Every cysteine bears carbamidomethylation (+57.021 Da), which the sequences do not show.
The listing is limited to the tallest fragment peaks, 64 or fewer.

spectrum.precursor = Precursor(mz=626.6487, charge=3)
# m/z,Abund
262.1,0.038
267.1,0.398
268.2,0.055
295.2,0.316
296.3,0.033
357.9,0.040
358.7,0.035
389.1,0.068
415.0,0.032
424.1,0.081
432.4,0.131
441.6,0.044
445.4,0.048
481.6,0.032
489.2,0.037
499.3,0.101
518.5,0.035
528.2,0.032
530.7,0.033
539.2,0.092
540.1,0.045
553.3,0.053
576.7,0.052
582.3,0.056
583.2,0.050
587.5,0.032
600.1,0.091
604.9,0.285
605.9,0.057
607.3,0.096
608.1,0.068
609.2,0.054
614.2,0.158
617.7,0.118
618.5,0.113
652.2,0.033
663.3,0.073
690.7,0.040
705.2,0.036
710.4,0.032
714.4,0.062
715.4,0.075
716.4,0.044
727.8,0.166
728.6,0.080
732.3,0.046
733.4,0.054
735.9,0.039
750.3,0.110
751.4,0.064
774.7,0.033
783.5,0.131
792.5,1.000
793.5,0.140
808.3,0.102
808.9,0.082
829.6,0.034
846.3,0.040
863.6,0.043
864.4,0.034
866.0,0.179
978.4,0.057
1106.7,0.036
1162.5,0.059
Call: FFEEVNDPAK[+6.0201]NDALEK[+6.0201]
Estimated confidence: very strong
Molecular formula: C71[13C]12H124N20O29; Monoisotopic mass: 1876.9246 Da; Precursor mass error: -0.2 ppm; Share of listed intensity explained: 52%; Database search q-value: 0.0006; From protein: Very long-chain specific acyl-CoA dehydrogenase, mitochondrial (Acadvl, P50544); Protein positions: 113-128; Neutral mass: 1876.924 Da; Residues the ladder does not order: N6-D7, K10-K16
Marked peaks: 267.1 is a2, 295.2 is b2, 424.1 is b3, 499.3 is y9^2, 553.3 is b4, 604.9 is y11-18^2, 614.2 is y11^2, 652.2 is b5, 663.3 is y12^2, 727.8 is y13^2, 783.5 is y14-18^2, 792.5 is y14^2, 829.6 is y7, 866.0 is y15^2, 978.4 is b8

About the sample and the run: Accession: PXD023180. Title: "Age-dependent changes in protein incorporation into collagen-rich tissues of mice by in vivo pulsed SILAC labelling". Sample: Mus musculus. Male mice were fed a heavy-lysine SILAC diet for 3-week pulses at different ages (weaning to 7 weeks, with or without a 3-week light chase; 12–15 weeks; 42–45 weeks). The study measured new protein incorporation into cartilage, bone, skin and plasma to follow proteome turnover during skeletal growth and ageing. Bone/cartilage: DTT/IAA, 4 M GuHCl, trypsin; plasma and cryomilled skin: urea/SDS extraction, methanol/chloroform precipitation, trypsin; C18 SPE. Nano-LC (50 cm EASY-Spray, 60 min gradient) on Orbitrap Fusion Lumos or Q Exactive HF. The proteins underwent trypsin digestion. The peptide ions were fragmented by CID. The fragment scans are low resolution (about ±0.5 m/z).